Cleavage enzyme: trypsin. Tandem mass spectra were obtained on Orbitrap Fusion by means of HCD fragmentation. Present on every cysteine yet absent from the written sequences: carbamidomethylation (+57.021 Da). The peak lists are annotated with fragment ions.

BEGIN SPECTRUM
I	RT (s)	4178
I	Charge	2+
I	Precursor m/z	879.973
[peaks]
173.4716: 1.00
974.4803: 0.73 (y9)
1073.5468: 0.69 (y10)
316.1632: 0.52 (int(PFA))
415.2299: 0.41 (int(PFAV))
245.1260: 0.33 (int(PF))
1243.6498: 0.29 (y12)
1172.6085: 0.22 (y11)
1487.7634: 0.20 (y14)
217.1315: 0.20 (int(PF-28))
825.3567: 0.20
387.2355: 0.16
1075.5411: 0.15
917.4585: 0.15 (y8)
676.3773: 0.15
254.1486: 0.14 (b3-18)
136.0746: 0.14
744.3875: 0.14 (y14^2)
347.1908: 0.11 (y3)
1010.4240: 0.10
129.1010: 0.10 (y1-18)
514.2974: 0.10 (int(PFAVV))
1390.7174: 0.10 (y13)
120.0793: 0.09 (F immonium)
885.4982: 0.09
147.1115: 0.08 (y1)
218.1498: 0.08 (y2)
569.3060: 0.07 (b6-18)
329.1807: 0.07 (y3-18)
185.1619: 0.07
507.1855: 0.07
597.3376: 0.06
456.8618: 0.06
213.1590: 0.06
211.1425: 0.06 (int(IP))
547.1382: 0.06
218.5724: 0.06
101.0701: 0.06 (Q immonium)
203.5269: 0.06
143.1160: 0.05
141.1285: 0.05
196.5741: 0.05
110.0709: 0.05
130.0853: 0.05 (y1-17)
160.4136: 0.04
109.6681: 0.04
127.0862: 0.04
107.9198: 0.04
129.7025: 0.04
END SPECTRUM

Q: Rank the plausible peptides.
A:
1. ASIPFAVVGSNQQIEAK: almost certain

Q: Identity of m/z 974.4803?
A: The ion observed at m/z 974.4803 is y9. It represents the last 9 residues (GSNQQIEAK), charge 1+.

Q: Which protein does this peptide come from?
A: Septin (H4Q32_004003, A0ABQ8MXE3), residues 250 to 266; the same sequence is also encoded elsewhere (other genes: 1).

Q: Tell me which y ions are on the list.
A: y1, y2, y3, y8, y9, y10, y11, y12, y13 and y14.

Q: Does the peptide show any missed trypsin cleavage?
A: Count: 0.